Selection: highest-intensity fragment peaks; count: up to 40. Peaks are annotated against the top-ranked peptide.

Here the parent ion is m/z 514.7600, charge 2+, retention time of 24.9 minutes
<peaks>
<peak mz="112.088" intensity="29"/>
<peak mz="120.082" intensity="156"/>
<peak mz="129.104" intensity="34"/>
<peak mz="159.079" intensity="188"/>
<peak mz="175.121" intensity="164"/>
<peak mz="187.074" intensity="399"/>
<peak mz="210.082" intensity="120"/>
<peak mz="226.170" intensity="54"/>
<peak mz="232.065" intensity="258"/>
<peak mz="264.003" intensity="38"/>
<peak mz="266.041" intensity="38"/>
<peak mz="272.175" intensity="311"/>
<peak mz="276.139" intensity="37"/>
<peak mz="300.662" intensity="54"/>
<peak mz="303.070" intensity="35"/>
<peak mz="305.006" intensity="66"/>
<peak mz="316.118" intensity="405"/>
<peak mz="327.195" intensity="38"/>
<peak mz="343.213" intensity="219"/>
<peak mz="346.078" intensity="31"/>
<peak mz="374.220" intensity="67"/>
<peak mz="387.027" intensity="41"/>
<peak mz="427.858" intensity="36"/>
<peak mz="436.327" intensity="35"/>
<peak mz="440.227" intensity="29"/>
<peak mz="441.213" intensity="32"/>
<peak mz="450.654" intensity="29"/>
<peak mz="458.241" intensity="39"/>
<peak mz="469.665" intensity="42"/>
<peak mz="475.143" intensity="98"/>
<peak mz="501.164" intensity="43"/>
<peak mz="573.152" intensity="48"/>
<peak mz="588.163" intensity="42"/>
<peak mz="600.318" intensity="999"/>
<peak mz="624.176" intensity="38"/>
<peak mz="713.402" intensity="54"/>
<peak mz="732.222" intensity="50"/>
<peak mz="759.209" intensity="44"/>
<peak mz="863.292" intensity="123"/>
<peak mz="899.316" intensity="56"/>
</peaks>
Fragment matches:
mz,ion
175.121,y(1)
272.175,y(2)
600.318,y(5)
300.662,y(5)²⁺
713.402,y(6)
112.088,immonium R-NH3
Assignment: [+42.0106]-IC[+57.0215]LVNDPR
Confidence in the match: 45%
Runners-up: DAEIPEGAAR (30%)
Another sequence also explains some of the peaks.

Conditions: This sample is of Homo sapiens origin. The digestion used trypsin. Fragmentation mode: HCD.